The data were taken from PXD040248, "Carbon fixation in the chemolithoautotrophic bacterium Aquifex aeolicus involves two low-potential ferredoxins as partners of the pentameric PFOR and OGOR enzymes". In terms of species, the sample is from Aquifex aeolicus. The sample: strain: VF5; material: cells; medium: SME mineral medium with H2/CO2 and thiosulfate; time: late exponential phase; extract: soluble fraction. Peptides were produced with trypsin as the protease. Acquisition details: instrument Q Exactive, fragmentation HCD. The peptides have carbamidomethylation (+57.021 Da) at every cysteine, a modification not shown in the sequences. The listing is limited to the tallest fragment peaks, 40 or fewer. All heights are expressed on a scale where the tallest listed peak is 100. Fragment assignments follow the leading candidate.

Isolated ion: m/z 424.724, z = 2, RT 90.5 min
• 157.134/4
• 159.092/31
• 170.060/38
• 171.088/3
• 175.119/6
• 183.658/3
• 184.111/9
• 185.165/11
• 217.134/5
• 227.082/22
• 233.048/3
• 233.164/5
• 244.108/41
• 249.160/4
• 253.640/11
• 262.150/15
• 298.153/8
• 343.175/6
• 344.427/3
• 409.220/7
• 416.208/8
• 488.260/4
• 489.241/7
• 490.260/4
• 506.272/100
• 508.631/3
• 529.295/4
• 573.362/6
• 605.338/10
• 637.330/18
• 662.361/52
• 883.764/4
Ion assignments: 159.09 (imm W), 175.12 (y1), 244.11 (b2), 253.64 (y4++), 262.15 (y2), 343.18 (b3), 409.22 (y3), 416.21 (p-NH3++), 488.26 (y4-H2O), 489.24 (y4-NH3), 506.27 (y4), 605.34 (y5), 662.36 (y6)
Rank 1: WGVPFSR
ID confidence: very high, 99%
Molecular formula: C41H57N11O9
Matched intensity: 65%
Cleavages seen: 6 of 6
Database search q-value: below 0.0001
Precursor neutral mass: 847.433 Da